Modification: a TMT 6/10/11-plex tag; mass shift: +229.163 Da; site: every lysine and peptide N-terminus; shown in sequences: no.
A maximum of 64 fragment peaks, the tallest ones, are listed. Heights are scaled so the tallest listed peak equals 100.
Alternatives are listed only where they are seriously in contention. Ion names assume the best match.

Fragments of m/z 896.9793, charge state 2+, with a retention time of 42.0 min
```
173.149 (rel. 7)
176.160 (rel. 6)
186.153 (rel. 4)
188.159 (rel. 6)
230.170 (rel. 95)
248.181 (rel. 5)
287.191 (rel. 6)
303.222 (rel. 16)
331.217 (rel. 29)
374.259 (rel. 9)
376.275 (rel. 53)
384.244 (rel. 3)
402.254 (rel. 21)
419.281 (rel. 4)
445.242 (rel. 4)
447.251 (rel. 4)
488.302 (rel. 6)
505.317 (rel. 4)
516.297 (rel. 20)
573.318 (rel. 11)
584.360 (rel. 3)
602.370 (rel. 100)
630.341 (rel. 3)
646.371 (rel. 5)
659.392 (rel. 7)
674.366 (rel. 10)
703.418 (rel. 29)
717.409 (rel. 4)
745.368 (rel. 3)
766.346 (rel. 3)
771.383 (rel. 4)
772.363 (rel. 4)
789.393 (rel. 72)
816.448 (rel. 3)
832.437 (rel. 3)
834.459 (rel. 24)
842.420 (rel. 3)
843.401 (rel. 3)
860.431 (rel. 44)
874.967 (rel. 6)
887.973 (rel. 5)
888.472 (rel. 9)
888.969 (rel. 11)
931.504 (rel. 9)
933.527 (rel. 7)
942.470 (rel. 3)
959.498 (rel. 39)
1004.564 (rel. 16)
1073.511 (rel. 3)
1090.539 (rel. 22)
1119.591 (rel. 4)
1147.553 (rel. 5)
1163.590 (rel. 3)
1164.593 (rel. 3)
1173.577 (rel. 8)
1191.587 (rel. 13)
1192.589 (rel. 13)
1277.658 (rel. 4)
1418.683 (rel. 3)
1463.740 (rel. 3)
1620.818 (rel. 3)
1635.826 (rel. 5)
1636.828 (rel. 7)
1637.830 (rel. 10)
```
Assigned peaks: 376.275 (y1 +K) | 505.317 (y2 +E) | 602.370 (y3 +P) | 703.418 (y4 +T) | 834.459 (y5 +M) | 933.527 (y6 +V) | 1004.564 (y7 +A) | 1119.591 (y8 +D) | 1277.658 (y10 +GT) | 331.217 (b1 +T) | 402.254 (b2 +A) | 516.297 (b3 +N) | 573.318 (b4 +G) | 674.366 (b5 +T) | 789.393 (b6 +D) | 860.431 (b7 +A) | 959.498 (b8 +V) | 1090.539 (b9 +M) | 1191.587 (b10 +T) | 584.360 (y3-18) | 816.448 (y5-18) | 384.244 (b2-18) | 771.383 (b6-18) | 772.363 (b6-17) | 842.420 (b7-18) | 843.401 (b7-17) | 942.470 (b8-17) | 1073.511 (b9-17) | 1173.577 (b10-18) | 303.222 (a1) | 374.259 (a2) | 488.302 (a3) | 646.371 (a5) | 832.437 (a7) | 931.504 (a8) | 1163.590 (a10) | 887.973 (precursor-18^2) | 888.472 (precursor-17^2) | 230.170 (cleaved tag) | 888.969 (precursor-17^2 isotope) | 1164.593 (a10 isotope) | 1192.589 (b10 isotope)
Rank 1: TANGTDAVMTPEK
Confidence: 99%
Runners-up: none found
PTMs: only the fixed ones
Formula: C70[13C]8H131N17[15N]2O26S
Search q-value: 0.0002
Protein match: Dynein light intermediate chain (Dlic, Q9VZ20)
Species: Drosophila melanogaster

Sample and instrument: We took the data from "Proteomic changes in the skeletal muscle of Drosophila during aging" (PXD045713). This one is from Drosophila melanogaster. Protease for the digest: trypsin. Instrument: Orbitrap Fusion, HCD.